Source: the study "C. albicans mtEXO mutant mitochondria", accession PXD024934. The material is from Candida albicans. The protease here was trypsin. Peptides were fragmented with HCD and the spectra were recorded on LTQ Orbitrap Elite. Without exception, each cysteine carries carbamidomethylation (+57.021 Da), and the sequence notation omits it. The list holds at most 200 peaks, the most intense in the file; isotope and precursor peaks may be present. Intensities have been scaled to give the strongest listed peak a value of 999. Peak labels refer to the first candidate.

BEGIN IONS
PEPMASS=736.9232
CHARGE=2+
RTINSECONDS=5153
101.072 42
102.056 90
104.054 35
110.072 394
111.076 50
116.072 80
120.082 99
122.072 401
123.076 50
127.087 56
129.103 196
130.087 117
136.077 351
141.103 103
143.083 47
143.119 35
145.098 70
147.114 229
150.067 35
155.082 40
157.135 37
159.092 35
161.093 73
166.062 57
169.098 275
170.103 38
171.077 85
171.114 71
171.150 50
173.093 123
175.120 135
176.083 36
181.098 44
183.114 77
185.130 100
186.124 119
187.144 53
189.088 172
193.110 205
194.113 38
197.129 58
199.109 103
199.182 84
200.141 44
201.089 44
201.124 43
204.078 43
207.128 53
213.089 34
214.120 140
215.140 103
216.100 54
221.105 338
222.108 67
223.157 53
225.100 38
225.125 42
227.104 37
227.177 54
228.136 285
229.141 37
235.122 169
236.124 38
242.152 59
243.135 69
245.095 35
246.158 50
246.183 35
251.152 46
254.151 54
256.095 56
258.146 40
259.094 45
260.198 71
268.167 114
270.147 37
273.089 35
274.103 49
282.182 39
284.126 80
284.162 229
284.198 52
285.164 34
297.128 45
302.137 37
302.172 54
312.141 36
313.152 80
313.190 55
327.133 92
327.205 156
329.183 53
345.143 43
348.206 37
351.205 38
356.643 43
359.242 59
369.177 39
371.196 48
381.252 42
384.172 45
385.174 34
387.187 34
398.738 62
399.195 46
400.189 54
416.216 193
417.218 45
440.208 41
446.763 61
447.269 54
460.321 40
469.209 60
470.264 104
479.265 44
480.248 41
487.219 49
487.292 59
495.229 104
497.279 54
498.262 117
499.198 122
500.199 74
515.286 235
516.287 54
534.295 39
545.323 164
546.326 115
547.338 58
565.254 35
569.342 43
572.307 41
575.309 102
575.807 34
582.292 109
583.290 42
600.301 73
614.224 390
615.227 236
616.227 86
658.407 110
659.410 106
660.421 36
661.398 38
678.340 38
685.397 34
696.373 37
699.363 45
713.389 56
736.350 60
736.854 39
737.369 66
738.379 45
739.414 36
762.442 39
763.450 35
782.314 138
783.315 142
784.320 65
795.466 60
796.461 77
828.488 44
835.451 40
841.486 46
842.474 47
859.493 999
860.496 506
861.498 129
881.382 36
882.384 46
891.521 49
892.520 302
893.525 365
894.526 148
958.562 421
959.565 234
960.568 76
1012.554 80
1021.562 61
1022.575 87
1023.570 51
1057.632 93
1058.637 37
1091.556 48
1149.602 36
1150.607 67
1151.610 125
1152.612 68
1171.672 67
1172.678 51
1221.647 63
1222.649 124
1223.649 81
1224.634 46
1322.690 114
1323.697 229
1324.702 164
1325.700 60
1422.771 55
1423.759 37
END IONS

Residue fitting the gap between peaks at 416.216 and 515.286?
Gap: 99.070 | Match: valine (V) | Residue mass: 99.068

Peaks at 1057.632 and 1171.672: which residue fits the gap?
The gap is 114.040, which matches asparagine (N), residue mass 114.043.

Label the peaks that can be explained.
147.114 = y1 +K | 260.198 = y2 +L | 661.398 = y6 | 762.442 = y7 +T | 859.493 = y8 +P | 958.562 = y9 +V | 1057.632 = y10 +V | 1171.672 = y11 +N | 189.088 = b2 +ST | 302.172 = b3 +L | 416.216 = b4 +N | 515.286 = b5 +V | 129.103 = y1-H2O | 130.087 = y1-NH3 | 841.486 = y8-H2O | 842.474 = y8-NH3 | 171.077 = b2-H2O | 284.162 = b3-H2O | 497.279 = b5-H2O | 498.262 = b5-NH3 | 161.093 = a2 | 487.292 = a5 | 313.152 = int. PTN | 313.190 = int. NVV | 327.205 = int. LNV | 329.183 = int. TLN | 487.219 = int. PTNSS | 600.301 = int. PTNSSL | 285.164 = b3-H2O isotope | 417.218 = b4 isotope | 516.287 = b5 isotope | 763.450 = y7 isotope | 860.496 = y8 isotope | 861.498 = y8 2nd isotope | 959.565 = y9 isotope | 960.568 = y9 2nd isotope | 1058.637 = y10 isotope | 1172.678 = y11 isotope

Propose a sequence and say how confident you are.
1. STLNVVPTNSSLLK [firm]

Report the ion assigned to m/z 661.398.
The peak at m/z 661.398 is y6: the last 6 residues (NSSLLK), charge 1+.

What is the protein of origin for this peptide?
Protein transport protein SEC24 (SEC24, Q5AQ76), residues 184 to 197.

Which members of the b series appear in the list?
b2, b3, b4 and b5.

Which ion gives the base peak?
Assignment for m/z 859.493: y8, i.e. the last 8 residues (PTNSSLLK), charge 1+.